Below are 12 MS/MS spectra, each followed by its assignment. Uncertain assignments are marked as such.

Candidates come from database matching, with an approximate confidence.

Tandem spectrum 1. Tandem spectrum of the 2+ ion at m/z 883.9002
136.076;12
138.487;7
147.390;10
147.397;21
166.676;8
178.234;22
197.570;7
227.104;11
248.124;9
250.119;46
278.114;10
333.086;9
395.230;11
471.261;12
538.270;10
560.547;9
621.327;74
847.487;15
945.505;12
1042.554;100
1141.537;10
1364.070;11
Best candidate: NYDSDEPPNLPETFK as its M+1 isotope (90%)
Peak labels:
136.076 → immonium Y
227.104 → int(EP)
250.119 → a2
278.114 → b2
395.230 → y3
621.327 → y5
945.505 → y8
1042.554 → y9

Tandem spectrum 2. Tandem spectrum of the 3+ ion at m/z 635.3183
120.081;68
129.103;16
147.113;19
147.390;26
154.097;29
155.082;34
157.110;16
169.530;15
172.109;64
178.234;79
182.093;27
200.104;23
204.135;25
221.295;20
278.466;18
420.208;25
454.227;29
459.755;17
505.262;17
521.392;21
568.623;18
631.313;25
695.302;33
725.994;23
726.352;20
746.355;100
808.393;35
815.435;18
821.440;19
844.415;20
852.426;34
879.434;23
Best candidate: QAPYSIHQVALM[+15.9949]GASEGK as its M+1 isotope (90%)
Peak labels:
129.103 → y1-H2O
147.113 → y1
172.109 → a2
182.093 → b2-H2O
200.104 → b2
204.135 → y2
420.208 → y4
454.227 → b8-H2O++
568.623 → y16+++
695.302 → y7
808.393 → y8
852.426 → y16++
879.434 → y9

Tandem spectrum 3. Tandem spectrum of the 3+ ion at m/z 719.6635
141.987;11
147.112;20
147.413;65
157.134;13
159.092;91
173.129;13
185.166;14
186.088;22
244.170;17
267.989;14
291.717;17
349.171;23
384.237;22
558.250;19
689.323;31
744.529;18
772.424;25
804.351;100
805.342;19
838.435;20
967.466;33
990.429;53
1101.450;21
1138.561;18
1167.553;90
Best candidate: LRNPWGNEAEWN[+0.9840]GPWSDK (85%)
Peak labels:
147.112 → y1
159.092 → immonium W
349.171 → y3
384.237 → b3
689.323 → y6
804.351 → y7
838.435 → b7
967.466 → b8
990.429 → y8
1167.553 → b10

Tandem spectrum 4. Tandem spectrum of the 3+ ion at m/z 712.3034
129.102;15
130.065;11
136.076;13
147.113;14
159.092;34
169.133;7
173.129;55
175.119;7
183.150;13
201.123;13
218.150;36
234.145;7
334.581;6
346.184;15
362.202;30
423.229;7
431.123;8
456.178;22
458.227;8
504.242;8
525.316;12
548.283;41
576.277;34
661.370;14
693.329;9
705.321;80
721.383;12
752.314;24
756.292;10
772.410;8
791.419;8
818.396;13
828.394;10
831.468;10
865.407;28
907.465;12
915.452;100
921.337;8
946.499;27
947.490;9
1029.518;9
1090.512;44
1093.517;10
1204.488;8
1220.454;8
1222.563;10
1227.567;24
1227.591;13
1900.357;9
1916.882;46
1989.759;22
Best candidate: EN[+0.9840]GYPDGGEWNPLETEGNR (80%) / ENGYPDGGEWN[+0.9840]PLETEGNR (10%)
Peak labels, taking the likeliest candidate:
136.076 → immonium Y
159.092 → immonium W
175.119 → y1
346.184 → y3
458.227 → y8++
576.277 → y5
705.321 → y6
818.396 → y7
915.452 → y8
1220.454 → b11

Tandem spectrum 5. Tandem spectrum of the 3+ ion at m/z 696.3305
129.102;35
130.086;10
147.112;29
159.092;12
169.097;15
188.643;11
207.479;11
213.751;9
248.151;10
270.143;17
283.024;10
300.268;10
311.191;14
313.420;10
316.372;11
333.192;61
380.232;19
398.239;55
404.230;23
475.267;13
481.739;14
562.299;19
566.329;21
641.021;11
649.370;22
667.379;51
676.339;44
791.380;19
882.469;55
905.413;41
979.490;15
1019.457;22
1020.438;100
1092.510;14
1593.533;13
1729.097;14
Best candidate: KPATPATTNNADNN[+0.9840]NSAAWK (85%) / KPATPATTNNADN[+0.9840]NNSAAWK (5%)
Peak labels, taking the likeliest candidate:
129.102 → y1-H2O
130.086 → y1-NH3
147.112 → y1
159.092 → immonium W
169.097 → int(PA)
248.151 → b5++
270.143 → int(PAT)
333.192 → y2
380.232 → b4-H2O
398.239 → b4
404.230 → y3
475.267 → y4
562.299 → y5
566.329 → b6
649.370 → b7-H2O
667.379 → b7
676.339 → y6
882.469 → b9
905.413 → y8
979.490 → b10-NH3
1020.438 → y9

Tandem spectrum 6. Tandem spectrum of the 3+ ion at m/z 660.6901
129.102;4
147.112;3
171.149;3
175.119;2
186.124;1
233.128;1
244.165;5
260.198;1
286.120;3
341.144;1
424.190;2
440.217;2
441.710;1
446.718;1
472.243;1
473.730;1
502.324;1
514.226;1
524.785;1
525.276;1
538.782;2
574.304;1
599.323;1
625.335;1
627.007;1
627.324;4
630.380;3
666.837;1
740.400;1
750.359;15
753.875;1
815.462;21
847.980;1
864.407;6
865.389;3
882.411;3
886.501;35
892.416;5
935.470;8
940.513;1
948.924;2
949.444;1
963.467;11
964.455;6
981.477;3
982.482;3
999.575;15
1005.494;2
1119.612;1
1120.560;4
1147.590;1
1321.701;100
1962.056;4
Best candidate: [+27.9949]-AWAGKPENVLAGQQELIK (85%)
Peak labels:
129.102 → y1-H2O
147.112 → y1
186.124 → int(GK)
260.198 → y2
286.120 → b2
341.144 → int(PEN)
440.217 → int(PENV)
441.710 → b8++
502.324 → y4
538.782 → b10-H2O++
574.304 → b11-H2O++
630.380 → y5
666.837 → b13-H2O++
750.359 → b7-H2O
815.462 → y7
847.980 → y16++
864.407 → b8-H2O
865.389 → b8-NH3
882.411 → b8
886.501 → y8
963.467 → b9-H2O
964.455 → b9-NH3
981.477 → b9
982.482 → b9 M+1
999.575 → y9
1147.590 → b11-H2O

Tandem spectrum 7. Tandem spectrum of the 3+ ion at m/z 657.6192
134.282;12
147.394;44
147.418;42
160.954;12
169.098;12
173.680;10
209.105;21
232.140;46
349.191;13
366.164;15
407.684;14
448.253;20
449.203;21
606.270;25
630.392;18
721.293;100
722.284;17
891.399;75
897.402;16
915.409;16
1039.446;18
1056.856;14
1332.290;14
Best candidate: AHHAQGETTM[+15.9949]GLDMQN[+0.9840]GR (90%)
Peak labels:
209.105 → b2
232.140 → y2
366.164 → b7++
407.684 → b8-H2O++
606.270 → y5
721.293 → y6
891.399 → y8
915.409 → b9-H2O

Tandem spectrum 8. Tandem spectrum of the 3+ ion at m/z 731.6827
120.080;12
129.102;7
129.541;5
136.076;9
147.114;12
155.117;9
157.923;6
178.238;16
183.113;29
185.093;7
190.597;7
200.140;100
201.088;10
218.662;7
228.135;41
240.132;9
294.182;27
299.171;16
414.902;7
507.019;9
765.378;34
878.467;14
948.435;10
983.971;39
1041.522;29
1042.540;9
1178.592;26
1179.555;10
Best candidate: NLAEETDEIHYLN[+0.9840]DIQFK (75%) / NLAEETDEIHYLNDIQ[+0.9840]FK (15%)
Peak labels, taking the likeliest candidate:
120.080 → immonium F
129.102 → y1-H2O
136.076 → immonium Y
147.114 → y1
200.140 → a2
201.088 → int(AE)
228.135 → b2
294.182 → y2
299.171 → b3
765.378 → y6
878.467 → y7
1041.522 → y8
1178.592 → y9

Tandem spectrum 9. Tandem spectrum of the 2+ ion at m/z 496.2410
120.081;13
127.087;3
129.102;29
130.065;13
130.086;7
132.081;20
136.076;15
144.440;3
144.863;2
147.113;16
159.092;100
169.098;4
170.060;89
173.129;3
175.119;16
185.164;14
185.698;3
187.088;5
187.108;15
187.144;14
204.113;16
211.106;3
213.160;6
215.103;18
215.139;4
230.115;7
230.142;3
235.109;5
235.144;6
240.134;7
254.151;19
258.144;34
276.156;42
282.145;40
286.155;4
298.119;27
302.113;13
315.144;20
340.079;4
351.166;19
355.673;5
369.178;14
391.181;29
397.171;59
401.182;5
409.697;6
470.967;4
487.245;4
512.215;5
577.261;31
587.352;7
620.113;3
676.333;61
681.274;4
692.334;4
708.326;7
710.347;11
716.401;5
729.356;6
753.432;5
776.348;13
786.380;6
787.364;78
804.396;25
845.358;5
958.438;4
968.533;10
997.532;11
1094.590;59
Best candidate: WQVWDEK as its M+1 isotope (99%)
Peak labels:
129.102 → y1-H2O
130.086 → y1-NH3
147.113 → y1
159.092 → immonium W
258.144 → y2-H2O
276.156 → y2
286.155 → int(VW)
298.119 → b2-NH3
302.113 → int(WD)
315.144 → b2
391.181 → y3
401.182 → int(VWD)
577.261 → y4
676.333 → y5
786.380 → y6-H2O
787.364 → y6-NH3
804.396 → y6

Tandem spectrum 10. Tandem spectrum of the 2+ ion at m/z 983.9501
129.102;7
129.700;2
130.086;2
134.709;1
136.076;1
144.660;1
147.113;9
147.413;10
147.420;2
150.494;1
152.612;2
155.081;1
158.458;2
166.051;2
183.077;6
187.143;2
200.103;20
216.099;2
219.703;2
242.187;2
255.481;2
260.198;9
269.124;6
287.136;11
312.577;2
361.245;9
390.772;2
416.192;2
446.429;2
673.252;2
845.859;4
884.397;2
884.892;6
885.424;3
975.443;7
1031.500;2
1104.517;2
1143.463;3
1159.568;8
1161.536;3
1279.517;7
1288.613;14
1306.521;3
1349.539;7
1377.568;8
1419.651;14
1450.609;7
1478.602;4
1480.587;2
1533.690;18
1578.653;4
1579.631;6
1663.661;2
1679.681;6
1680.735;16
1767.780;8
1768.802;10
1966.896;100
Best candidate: not identified

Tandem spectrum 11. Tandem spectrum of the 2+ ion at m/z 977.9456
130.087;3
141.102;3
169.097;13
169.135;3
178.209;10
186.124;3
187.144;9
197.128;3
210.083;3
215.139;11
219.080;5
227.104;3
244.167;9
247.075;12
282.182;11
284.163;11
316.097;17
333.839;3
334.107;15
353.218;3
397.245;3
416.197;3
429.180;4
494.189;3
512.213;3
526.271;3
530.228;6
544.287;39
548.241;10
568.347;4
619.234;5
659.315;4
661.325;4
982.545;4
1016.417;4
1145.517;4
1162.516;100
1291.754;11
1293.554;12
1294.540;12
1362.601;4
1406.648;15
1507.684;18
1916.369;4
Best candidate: DMSITLMPNYEDPYHK as its M+1 isotope (99%)
Peak labels:
130.087 → y1-NH3
187.144 → int(IT-CO)
197.128 → int(IT-H2O)
215.139 → int(IT)
219.080 → a2
247.075 → b2
316.097 → b3-H2O
334.107 → b3
429.180 → b4-H2O
530.228 → b5-H2O
544.287 → y4
548.241 → b5
619.234 → int(PNYED)
659.315 → y5
661.325 → b6
1162.516 → y9
1293.554 → y10
1406.648 → y11
1507.684 → y12

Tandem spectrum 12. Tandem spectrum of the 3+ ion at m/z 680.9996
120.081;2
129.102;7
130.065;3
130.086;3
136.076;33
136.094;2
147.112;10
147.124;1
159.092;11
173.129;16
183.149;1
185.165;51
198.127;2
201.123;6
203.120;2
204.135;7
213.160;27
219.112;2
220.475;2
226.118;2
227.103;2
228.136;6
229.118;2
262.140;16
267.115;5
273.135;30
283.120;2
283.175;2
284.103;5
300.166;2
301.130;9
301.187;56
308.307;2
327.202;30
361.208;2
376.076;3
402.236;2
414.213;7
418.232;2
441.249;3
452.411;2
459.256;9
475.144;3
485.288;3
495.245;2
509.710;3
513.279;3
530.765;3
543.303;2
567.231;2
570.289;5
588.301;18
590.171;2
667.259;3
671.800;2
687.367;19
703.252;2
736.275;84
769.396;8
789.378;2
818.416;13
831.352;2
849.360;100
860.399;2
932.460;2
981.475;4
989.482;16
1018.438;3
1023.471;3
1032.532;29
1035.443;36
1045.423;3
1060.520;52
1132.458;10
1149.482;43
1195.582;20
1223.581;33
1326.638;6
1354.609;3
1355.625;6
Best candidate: SLWRPEYGAYMVEGTPGK (99%)
Peak labels:
129.102 → y1-H2O
130.086 → y1-NH3
136.076 → immonium Y
147.112 → y1
159.092 → immonium W
173.129 → a2
201.123 → b2
204.135 → y2
283.175 → y3-H2O
301.187 → y3
402.236 → y4
441.249 → y5-H2O
459.256 → y5
495.245 → b8++
530.765 → b9++
543.303 → b4
570.289 → y6-H2O
588.301 → y6
687.367 → y7
769.396 → b6
818.416 → y8
932.460 → b7
981.475 → y9
989.482 → b8
1032.532 → a9
1060.520 → b9
1195.582 → a10
1223.581 → b10

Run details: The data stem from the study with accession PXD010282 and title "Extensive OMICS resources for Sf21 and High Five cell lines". Species in the dataset: Spodoptera frugiperda and Trichoplusia ni. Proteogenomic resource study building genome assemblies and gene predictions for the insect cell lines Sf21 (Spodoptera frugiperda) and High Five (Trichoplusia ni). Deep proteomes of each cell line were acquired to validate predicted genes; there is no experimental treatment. Protease for the digest: trypsin. The peak lists were processed by MaxQuant, which moves fragments of known charge to their 1+ m/z.